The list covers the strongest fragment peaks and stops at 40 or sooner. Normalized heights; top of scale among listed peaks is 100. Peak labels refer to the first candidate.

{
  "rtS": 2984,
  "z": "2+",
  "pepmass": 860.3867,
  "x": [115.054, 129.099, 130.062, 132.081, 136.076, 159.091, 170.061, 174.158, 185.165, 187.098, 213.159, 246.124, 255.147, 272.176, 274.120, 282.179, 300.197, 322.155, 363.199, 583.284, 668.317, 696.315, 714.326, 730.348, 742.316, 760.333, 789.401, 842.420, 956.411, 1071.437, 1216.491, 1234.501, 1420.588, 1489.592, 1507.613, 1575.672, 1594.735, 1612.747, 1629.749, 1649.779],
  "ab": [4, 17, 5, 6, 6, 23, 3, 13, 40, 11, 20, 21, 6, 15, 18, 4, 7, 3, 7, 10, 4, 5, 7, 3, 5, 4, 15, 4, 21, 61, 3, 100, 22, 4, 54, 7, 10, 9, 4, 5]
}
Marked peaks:
363.20: y3 +STR
583.28: y5 +GY
730.35: y6 +F
956.41: y8 +N(-17.03)E
1071.44: y9 +D
1234.50: y10 +Y
1420.59: y11 +W
1507.61: y12 +S
213.16: b2 +LV
1216.49: y10-18
1489.59: y12-18
282.18: b3-18
185.17: a2
246.12: SW-28 internal
274.12: SW internal
136.08: Imm-Y
159.09: Imm-W
Best match: LVSWYDN(-17.03)EFGYSTR (75%) / another sequence or form (25%)

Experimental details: Digestion enzyme: trypsin.